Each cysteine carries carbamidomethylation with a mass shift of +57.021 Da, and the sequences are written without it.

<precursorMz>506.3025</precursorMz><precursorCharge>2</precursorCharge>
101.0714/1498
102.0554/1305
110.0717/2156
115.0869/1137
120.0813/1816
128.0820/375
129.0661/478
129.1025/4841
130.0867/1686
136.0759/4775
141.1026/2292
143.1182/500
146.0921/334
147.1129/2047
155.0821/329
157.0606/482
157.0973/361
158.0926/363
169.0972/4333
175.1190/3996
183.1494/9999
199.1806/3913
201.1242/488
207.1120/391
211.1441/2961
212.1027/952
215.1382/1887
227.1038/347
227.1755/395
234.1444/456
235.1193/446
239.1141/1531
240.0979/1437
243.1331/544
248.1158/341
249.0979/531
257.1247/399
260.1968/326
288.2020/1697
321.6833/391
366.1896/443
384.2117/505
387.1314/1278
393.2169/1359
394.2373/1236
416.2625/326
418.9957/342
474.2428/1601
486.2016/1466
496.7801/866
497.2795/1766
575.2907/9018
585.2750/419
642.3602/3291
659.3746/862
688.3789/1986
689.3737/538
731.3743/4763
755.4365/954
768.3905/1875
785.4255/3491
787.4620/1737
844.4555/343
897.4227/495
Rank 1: LIPITGGNAR
Posterior probability: 98%
Modifications: none
Cleavages seen: 5 of 9
Protein match: Protein TASOR (TASOR, Q9UK61)
Residues: 917-926
Fragment matches: 158.09: y1-NH3 | 175.12: y1 | 199.18: a2 | 227.18: b2 | 384.21: y8-H2O^2 | 393.22: y8^2 | 474.24: y5 | 575.29: y6 | 688.38: y7 | 785.43: y8

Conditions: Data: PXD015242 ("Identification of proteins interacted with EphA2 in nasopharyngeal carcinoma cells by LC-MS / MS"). This one is from Homo sapiens. Experimental condition: strain: 5-8F nasopharyngeal carcinoma cell line; material: cell lysate; health: nasopharyngeal carcinoma; extract: anti-EphA2 co-immunoprecipitate, SDS-PAGE in-gel tryptic digest. The digestion used trypsin. The spectra come from Q Exactive, and fragmentation was by HCD.